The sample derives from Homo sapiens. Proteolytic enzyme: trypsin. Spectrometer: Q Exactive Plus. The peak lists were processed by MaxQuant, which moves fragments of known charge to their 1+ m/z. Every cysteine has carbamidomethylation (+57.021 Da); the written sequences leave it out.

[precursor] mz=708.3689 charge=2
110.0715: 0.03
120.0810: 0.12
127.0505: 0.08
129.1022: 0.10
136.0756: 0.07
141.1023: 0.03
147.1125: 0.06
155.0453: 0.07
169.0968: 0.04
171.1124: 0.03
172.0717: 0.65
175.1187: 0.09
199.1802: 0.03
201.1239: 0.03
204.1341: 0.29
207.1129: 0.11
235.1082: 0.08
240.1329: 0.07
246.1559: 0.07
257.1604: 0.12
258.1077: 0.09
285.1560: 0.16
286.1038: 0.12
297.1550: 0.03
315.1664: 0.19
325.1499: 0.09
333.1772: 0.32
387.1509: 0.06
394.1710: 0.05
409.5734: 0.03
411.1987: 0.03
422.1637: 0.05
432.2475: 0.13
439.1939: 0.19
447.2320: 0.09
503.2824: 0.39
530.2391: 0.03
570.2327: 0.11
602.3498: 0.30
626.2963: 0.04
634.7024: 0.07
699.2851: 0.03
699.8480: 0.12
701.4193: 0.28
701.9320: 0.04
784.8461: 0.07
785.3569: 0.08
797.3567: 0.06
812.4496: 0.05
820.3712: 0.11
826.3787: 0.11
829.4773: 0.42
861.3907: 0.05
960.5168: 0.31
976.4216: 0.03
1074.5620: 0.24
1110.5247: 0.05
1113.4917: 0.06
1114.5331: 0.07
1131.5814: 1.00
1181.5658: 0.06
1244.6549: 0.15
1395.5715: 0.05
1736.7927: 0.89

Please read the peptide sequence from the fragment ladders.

Given a precursor m/z of 708.3689 and a charge of 2+, the neutral mass equals 1414.723 Da.

With water plus a proton (19.018) as the starting point, the y ladder from the C-terminus reads:
y1 147.1125: +128.0947 = K
y2 204.1341: +57.0216 = G
y3 333.1772: +129.0431 = E
y4 432.2475: +99.0703 = V
y5 503.2824: +71.0349 = A
y6 602.3498: +99.0674 = V
y7 701.4193: +99.0695 = V
y8 829.4773: +128.0580 = Q
y9 960.5168: +131.0395 = M
y10 1074.5620: +114.0452 = N
y11 1131.5814: +57.0194 = G
y12 1244.6549: +113.0735 = L/I
MH+ minus the last y ion: 171.08 = a gap that may be G + N (this step gives no order)

b series read N-terminus first; origin at a proton (1.007):
b2 172.0717: +171.0644 = a gap that may be G + N (this step gives no order)
b3 285.1560: +113.0843 = L/I

Result: [171.0644 Da]LGNMQVVAVEGK, incomplete where a mass is shown. I and L are not distinguished.

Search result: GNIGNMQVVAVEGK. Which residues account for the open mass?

171.0644 Da is GN, whose residues add up to 171.064.
Whole peptide: calculated 1414.724 Da, measured 1414.723.

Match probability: 99%
Assignments:
y(1)	147.11
y(2)	204.13
y(3)	333.18
y(4)	432.25
y(5)	503.28
y(6)	602.35
y(7)	701.42
y(8)	829.48
y(9)	960.52
y(10)	1074.56
y(11)	1131.58
y(12)	1244.65
b(2)	172.07
b(3)	285.16
y(1)-H2O	129.10
y(3)-H2O	315.17
y(8)-NH3	812.45
b(2)-NH3	155.05
b(4)-NH3	325.15
b(5)-NH3	439.19
b(6)-NH3	570.23
b(8)-NH3	797.36
a(3)	257.16
int IG	171.11